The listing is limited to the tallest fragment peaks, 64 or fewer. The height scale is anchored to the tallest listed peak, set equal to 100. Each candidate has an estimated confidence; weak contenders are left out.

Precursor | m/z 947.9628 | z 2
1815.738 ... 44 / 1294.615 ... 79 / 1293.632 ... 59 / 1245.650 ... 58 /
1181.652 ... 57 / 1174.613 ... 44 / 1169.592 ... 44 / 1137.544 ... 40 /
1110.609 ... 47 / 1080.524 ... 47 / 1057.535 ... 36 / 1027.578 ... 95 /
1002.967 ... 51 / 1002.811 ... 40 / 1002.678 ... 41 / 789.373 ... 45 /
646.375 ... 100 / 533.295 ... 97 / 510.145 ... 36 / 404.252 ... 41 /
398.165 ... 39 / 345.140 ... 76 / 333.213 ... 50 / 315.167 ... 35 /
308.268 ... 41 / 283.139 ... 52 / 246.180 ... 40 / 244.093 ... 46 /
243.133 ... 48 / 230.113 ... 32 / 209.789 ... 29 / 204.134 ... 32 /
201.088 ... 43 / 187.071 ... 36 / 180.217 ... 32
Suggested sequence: LGEGTGAAM(ox)AM(ox)QVIEASVK
Certainty: high, 90%
Modified residues: oxidation on M9 and oxidation on M11 | Elemental formula: C78H135N21O29S2 | Precursor mass error: -3.5 ppm | Intensity explained: 42% | Bonds covered: 5 of 18 | Source protein: Nicotinate-nucleotide--dimethylbenzimidazole phosphoribosyltransferase (cobT, Q8KDU8) | Residues whose order the peaks leave open: L1-V13, V18-K19
Annotation:
230.113,internal TGA
244.093,internal GEG
246.180,y(2)
333.213,y(3)
345.140,internal GEGT
404.252,y(4)
533.295,y(5)
646.375,y(6)
789.373,y(16)-H2O^2
1027.578,y(10)-CH4SO
1174.613,y(11)-CH4SO
1245.650,y(12)-CH4SO

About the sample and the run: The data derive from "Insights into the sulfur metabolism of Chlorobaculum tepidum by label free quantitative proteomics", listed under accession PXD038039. Sample: Chlorobaculum tepidum TLS. Experimental condition: material: whole cell lysate; time: 20 hours post incubation. Protease used: trypsin. Dissociation method: HCD.